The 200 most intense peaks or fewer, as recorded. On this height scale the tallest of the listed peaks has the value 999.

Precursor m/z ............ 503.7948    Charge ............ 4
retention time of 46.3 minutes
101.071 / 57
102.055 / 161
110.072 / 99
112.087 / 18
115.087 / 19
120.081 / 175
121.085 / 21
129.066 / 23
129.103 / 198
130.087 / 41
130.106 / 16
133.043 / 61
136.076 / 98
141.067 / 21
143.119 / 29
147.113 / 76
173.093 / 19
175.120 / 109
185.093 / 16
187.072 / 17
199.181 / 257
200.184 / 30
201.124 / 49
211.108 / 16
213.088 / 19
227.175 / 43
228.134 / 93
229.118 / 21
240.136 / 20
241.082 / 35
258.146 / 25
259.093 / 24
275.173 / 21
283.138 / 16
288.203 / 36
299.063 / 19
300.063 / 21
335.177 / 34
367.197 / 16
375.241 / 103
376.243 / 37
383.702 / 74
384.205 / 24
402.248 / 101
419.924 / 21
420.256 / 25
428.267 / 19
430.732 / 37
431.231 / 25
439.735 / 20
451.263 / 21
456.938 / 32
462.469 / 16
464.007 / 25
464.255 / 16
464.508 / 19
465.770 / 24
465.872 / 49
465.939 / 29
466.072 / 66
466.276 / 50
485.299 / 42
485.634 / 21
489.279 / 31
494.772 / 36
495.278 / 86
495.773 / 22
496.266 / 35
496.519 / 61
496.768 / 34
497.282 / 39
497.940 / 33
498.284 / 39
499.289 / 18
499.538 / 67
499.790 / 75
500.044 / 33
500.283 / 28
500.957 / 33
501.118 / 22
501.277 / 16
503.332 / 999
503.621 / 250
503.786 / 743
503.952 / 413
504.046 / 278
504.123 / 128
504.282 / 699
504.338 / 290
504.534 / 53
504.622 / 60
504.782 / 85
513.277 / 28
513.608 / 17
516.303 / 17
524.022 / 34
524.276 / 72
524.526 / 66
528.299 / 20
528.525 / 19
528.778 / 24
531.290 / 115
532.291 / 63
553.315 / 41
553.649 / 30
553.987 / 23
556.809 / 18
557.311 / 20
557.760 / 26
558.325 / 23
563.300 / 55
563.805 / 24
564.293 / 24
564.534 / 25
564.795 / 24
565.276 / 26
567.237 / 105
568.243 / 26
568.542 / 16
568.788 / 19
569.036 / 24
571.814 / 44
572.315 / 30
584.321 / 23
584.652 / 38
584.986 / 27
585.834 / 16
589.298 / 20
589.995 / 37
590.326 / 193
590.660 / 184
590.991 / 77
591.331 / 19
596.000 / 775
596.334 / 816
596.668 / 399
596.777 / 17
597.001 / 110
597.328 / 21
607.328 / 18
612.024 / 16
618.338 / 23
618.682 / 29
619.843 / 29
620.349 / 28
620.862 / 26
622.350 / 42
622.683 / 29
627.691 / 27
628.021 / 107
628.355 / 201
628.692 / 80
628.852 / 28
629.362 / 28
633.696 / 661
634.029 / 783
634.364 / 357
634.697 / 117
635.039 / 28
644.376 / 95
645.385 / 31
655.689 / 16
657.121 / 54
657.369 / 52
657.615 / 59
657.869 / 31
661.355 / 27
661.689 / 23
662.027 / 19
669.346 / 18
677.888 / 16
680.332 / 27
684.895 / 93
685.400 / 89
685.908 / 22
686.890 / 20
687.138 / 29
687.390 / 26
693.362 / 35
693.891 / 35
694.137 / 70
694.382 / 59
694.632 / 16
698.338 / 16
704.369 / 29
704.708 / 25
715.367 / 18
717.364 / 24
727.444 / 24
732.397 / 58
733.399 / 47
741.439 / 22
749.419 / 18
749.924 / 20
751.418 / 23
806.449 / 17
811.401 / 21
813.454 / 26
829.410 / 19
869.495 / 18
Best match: LLQRFNKRSPQLENLR
Confidence in the match: 0.99
Molecular formula: C88H150N30O24; Calculated monoisotopic mass: 2011.1439 Da; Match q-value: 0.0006; Neutral mass: 2011.150 Da
Ions assigned: 101.071: imm Q, 102.055: imm E, 112.087: imm R-NH3, 120.081: imm F, 121.085: imm F isotope, 175.120: y1, 199.181: a2, 200.184: a2 isotope, 227.175: b2, 288.203: y2, 402.248: y3, 456.938: b11 3+, 499.538: precursor-NH3 4+, 499.790: precursor-NH3 4+ isotope, 500.044: precursor-NH3 4+ 2nd isotope, 501.277: y12 3+, 513.277: y4-H2O, 531.290: y4, 532.291: y4 isotope, 553.315: y13 3+, 553.649: y13 3+ isotope, 553.987: y13 3+ 2nd isotope, 556.809: y9 2+, 557.311: y9 2+ isotope, 596.000: y14 3+, 596.334: y14 3+ isotope, 596.668: y14 3+ 2nd isotope, 597.001: y14 3+ 3rd isotope, 620.862: b10 2+, 633.696: y15 3+, 634.029: y15 3+ isotope, 634.364: y15 3+ 2nd isotope, 634.697: y15 3+ 3rd isotope, 644.376: y5, 677.888: y11 2+, 684.895: b11 2+, 685.400: b11 2+ isotope, 685.908: b11 2+ 2nd isotope, 741.439: b12 2+, 751.418: y12 2+, 869.495: y7

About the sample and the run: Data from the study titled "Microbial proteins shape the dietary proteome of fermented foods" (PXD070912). The sample: material: tempeh; extract: SDS lysate, S-Trap tryptic peptides. Peptides were produced with trypsin as the protease. Mass spectrometer: Orbitrap Exploris 480. Fragmentation method: HCD.